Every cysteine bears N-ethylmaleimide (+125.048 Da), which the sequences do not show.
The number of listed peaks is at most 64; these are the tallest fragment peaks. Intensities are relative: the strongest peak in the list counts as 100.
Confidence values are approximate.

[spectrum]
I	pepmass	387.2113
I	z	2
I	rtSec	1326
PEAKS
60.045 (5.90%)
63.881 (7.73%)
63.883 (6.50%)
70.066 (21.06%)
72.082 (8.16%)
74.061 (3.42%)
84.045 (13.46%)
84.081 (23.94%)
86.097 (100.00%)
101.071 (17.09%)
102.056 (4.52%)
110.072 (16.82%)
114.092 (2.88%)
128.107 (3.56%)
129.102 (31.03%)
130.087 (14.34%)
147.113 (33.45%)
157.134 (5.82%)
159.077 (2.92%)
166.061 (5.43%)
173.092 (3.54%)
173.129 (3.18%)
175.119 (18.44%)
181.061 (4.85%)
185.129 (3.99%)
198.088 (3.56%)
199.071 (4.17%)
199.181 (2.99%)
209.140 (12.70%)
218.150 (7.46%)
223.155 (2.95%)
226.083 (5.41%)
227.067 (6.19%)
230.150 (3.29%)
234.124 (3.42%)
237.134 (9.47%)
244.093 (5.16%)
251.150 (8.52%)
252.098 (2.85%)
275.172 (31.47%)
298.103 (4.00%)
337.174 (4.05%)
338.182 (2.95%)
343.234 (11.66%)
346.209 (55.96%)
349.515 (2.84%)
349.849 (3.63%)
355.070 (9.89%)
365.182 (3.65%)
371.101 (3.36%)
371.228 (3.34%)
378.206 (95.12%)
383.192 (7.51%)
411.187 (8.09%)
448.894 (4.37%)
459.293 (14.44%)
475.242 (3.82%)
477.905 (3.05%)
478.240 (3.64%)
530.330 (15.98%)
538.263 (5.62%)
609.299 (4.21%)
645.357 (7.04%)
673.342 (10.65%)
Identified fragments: immonium L/I (86.097), prec-H2O^2 (378.206), y(4) (346.209), y(1) (147.113), y(3) (275.172), y(1)-H2O (129.102), immonium K-NH3 (84.081), a(1) (101.071), y(6) (530.330), y(5) (459.293), y(1)-NH3 (130.087), immonium Q-NH3 (84.045), b(4)-NH3 (411.187), y(2) (218.150), y(7) (645.357), b(2)-NH3 (227.067), int. AL-CO (157.134), b(6)-H2O (538.263), b(2)-H2O (226.083), b(2) (244.093), b(7)-H2O (609.299), b(3)-NH3 (298.103), int. AL (185.129), y(5)^2 (230.150)
ID: QDALAGAK - 99%
Theoretical neutral mass: 772.4079 Da
Cleavages seen: 7 of 7
Measured neutral mass: 772.408 Da

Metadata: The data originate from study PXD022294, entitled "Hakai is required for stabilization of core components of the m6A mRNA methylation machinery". Origin (species): Drosophila melanogaster. Sample details: strain: S2R+; material: cells; genotype: control knockdown (lacZ dsRNA). The peptides come from proteins digested with trypsin. MS2 spectra: HCD, acquired on Q Exactive Plus.